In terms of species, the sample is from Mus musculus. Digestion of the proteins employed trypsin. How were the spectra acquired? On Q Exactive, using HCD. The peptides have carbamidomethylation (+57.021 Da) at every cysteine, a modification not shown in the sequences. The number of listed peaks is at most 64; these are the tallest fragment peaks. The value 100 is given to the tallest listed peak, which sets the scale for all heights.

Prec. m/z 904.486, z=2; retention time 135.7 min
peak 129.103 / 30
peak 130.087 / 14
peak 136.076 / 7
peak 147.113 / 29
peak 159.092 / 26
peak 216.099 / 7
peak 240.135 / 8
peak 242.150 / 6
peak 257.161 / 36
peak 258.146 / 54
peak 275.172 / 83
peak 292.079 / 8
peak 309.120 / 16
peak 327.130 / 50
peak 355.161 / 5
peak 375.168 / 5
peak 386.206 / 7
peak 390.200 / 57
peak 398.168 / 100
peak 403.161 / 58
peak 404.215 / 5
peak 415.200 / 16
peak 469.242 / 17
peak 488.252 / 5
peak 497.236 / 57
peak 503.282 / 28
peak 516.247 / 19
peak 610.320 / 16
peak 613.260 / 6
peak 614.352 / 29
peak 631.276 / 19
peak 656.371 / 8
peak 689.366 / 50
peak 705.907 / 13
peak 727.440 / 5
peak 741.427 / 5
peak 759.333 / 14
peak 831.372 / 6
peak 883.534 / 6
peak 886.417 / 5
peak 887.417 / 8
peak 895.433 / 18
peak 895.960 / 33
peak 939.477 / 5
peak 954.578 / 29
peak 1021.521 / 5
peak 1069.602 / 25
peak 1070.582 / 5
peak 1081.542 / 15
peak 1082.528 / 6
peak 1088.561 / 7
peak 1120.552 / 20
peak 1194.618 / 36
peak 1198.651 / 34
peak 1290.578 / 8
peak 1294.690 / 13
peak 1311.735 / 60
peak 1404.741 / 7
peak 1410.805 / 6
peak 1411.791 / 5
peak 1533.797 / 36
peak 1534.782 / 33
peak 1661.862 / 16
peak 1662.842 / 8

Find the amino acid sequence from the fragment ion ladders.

Precursor (2+) at m/z 904.486: neutral mass 1806.957 Da.

y fragments, read from the C-terminus, starting with one water and one proton (19.018):
y1 147.113: +128.095 = K
y2 275.172: +128.059 = Q
y3 404.215: +129.043 = E
y5 614.352: +210.137 = possibly L/I + P
y6 727.440: +113.088 = L/I
y7 883.534: +156.094 = R
y8 954.578: +71.044 = A
y9 1069.602: +115.024 = D
y10 1198.651: +129.049 = E
y11 1311.735: +113.084 = L/I
y12 1410.805: +99.070 = V
The gap from the last y ion to the whole peptide (MH+) is 397.16, which corresponds to an unassigned stretch

We read the b series from the N-terminus, starting from a proton (1.007):
b ion 327.130: +326.123 = possibly Y + Y
b ion 398.168: +71.038 = A
b ion 497.236: +99.068 = V
b ion 610.320: +113.084 = L/I
b ion 1081.542: +471.222 = an unassigned stretch
b ion 1194.618: +113.076 = L/I
b ion 1404.741: +210.123 = possibly L/I + P
b ion 1533.797: +129.056 = E
b ion 1661.862: +128.065 = Q
Last b ion to whole peptide (MH+, less water): 128.09 = K

Sequence with mass gaps: (326.123 Da)AVLEDARL(210.123 Da)EQK. L stands for leucine or isoleucine, which have the same mass.

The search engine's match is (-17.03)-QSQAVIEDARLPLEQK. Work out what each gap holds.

The gap of 326.123 is (-17.03)-QSQ, calculated 326.123.
The gap of 210.123 is PL, calculated 210.137.
The peptide's calculated mass is 1806.948 Da.

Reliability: confident
Ion assignments: 129.10 is y1-H2O; 130.09 is y1-NH3; 147.11 is y1; 216.10 is SQ internal; 257.16 is y2-H2O; 258.15 is y2-NH3; 275.17 is y2; 309.12 is b3-H2O; 327.13 is b3; 386.21 is y3-H2O; 398.17 is b4; 404.22 is y3; 469.24 is a5; 497.24 is b5; 610.32 is b6; 614.35 is y5; 656.37 is y11(2+); 705.91 is y12(2+); 727.44 is y6; 741.43 is y13(2+); 883.53 is y7; 895.96 is parent-NH3(2+); 954.58 is y8; 1069.60 is y9; 1081.54 is b10; 1194.62 is b11; 1198.65 is y10; 1294.69 is y11-NH3; 1311.74 is y11; 1404.74 is b13; 1410.81 is y12; 1533.80 is b14; 1661.86 is b15